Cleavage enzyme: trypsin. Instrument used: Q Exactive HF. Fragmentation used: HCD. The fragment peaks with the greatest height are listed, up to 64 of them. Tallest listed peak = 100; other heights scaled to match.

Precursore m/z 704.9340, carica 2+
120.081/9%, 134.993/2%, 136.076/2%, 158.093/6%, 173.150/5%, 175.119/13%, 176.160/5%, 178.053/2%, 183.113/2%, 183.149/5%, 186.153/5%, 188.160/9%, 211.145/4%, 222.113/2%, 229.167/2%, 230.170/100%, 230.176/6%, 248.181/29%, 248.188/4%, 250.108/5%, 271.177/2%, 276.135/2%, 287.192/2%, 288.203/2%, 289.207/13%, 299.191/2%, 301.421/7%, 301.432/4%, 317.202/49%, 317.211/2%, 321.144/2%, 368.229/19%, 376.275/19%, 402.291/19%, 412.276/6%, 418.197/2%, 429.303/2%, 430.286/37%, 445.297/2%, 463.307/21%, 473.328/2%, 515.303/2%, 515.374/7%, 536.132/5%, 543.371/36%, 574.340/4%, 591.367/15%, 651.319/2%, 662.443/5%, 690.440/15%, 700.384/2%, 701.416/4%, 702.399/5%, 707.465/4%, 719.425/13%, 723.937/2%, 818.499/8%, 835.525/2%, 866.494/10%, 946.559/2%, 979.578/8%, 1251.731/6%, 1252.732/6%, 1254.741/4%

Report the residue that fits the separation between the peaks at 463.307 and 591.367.
The gap is 128.060, which matches glutamine (Q), residue mass 128.059.

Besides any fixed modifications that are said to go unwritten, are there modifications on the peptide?
Yes, this peptide has a TMT 6/10/11-plex tag on the N-terminus and a TMT 6/10/11-plex tag on K8.

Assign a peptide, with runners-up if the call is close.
{"[+229.1629]-SILFQQSK[+229.1629]": "99%"}

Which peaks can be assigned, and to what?
230.170  whole tag
317.202  b1
430.286  b2
543.371  b3
463.307  y2
376.275  y1
402.291  a2
690.440  b4
591.367  y3
719.425  y4
289.207  a1
866.494  y5
120.081  imm F
818.499  b5
979.578  y6
515.374  a3
412.276  b2-H2O
662.443  a4
702.399  y4-NH3
574.340  y3-NH3
701.416  y4-H2O
276.135  internal-FQ
946.559  b6
445.297  y2-H2O

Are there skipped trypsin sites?
The peptide contains none.